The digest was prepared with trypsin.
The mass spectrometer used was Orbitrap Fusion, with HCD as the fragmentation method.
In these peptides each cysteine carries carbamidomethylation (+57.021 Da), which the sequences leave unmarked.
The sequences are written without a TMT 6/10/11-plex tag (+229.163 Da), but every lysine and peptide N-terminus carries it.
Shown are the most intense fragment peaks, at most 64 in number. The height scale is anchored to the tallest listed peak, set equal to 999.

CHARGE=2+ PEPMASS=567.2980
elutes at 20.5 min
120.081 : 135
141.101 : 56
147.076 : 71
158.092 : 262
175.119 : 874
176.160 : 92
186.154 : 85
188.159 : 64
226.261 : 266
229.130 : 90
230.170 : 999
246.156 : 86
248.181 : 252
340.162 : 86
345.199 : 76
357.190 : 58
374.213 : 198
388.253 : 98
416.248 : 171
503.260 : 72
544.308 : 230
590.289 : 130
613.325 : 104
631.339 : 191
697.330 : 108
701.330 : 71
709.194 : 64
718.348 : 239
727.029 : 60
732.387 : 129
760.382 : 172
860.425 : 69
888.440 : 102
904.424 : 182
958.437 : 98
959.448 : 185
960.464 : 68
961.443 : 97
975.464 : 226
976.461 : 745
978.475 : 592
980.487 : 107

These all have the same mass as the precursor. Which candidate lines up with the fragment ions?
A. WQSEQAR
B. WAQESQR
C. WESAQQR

Option A.

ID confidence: 99%
Assigned peaks:
158.092 y1-NH3+
175.119 y1+
229.130 y2-NH3+
230.170 whole tag
246.156 y2+
357.190 y3-NH3+
374.213 y3+
388.253 a1+
416.248 b1+
503.260 y4+
544.308 b2+
590.289 y5+
613.325 b3-H2O+
631.339 b3+
718.348 y6+
732.387 a4+
760.382 b4+
888.440 b5+